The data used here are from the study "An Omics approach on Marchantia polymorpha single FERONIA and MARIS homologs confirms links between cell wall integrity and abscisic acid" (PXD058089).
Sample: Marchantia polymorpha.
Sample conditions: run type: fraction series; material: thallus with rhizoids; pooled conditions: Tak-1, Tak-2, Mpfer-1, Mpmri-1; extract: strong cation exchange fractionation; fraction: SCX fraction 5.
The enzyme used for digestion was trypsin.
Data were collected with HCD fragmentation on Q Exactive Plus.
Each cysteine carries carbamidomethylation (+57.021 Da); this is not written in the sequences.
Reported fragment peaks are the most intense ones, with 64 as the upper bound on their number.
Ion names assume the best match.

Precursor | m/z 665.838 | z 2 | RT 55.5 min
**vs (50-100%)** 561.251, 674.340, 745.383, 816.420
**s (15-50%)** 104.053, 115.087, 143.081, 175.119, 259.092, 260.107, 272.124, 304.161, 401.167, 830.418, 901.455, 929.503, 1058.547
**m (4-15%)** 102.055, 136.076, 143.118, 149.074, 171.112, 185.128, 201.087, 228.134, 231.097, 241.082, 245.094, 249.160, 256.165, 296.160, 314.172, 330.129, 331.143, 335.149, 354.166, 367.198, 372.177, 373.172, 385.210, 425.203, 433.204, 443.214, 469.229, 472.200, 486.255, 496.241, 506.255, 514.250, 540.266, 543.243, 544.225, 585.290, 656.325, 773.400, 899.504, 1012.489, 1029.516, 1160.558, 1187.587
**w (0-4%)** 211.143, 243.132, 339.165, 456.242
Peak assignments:
175.119 y1 +R
335.149 y2 +C
561.251 y4 +PE
773.400 y6 +VI
830.418 y7 +G
901.455 y8 +A
1029.516 y9 +Q
1160.558 y10 +M
171.112 b2 +AV
544.225 y4-NH3
656.325 y5-H2O
1012.489 y9-NH3
506.255 y9-H2O++
540.266 b6-H2O
143.118 a2
228.134 AGV internal
331.143 MQA internal
102.055 immonium E
104.053 immonium M
Rank 1: AVMQAGVIPECR
Confidence: high, 90%
Modified residues: only the fixed ones | Calculated mass: 1329.6533 Da | Precursor neutral mass: 1329.661 Da
Further peaks fit a co-eluting peptide: AAEELAALQEER, charge 2, m/z 665.34; its peaks: b2 143.081, b3 272.124, y2 304.161, b4 401.167, y3 433.204, b5 514.250, b6 585.290, y6 745.383, y7 816.420, y8 929.503, y9 1058.547, y10 1187.587